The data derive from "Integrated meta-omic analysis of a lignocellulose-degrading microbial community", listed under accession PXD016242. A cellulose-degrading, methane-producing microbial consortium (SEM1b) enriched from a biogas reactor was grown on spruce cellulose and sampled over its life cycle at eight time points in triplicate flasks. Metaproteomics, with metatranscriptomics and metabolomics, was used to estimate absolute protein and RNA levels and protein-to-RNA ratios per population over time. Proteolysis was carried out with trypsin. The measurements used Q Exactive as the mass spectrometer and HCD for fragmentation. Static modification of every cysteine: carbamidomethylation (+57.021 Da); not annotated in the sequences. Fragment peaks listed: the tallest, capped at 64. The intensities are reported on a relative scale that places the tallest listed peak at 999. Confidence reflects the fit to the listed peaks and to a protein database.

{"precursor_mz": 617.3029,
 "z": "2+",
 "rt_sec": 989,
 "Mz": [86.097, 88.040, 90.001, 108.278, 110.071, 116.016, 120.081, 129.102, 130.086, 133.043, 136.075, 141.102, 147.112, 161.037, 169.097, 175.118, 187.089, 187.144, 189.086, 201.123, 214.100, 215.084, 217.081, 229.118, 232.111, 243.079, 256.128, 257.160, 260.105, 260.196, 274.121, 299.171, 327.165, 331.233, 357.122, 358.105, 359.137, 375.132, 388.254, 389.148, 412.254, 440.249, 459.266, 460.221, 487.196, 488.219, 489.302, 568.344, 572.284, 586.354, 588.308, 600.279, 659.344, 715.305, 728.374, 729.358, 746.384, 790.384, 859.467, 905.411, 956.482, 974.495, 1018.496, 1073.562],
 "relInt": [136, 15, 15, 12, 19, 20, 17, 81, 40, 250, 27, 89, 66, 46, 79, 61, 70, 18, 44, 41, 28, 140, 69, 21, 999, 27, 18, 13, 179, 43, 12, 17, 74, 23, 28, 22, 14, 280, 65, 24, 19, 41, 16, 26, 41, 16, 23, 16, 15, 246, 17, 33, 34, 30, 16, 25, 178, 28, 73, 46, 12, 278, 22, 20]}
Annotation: y1 +K at 147.11; y2 +L at 260.20; y3 +A at 331.23; y4 +G at 388.25; y5 +T at 489.30; y6 +P at 586.35; y7 +C at 746.38; y8 +I at 859.47; y9 +D at 974.50; y10 +V at 1073.56; b2 +CV at 260.11; b3 +D at 375.13; b4 +I at 488.22; y1-H2O at 129.10; y1-NH3 at 130.09; y6-H2O at 568.34; y7-H2O at 728.37; y7-NH3 at 729.36; y9-H2O at 956.48; b3-H2O at 357.12; a1 at 133.04; a2 at 232.11; a4 at 460.22; DI-CO internal at 201.12; DI internal at 229.12; PTG internal at 256.13; IC internal at 274.12; PTGA internal at 327.17; CPT internal at 359.14; DIC internal at 389.15; PTGAL internal at 440.25; Imm-L/I at 86.10; Imm-D at 88.04
Peptide matches:
#1 CVDICPTGALK [99%]
PTMs: only the fixed ones | Calculated monoisotopic mass: 1232.5893 Da | Intensity explained: 75% | Bond coverage: 10 of 10 | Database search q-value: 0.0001 | Protein: Polyferredoxin protein MvhB (mvhB, Q50784) | Measured neutral mass: 1232.591 Da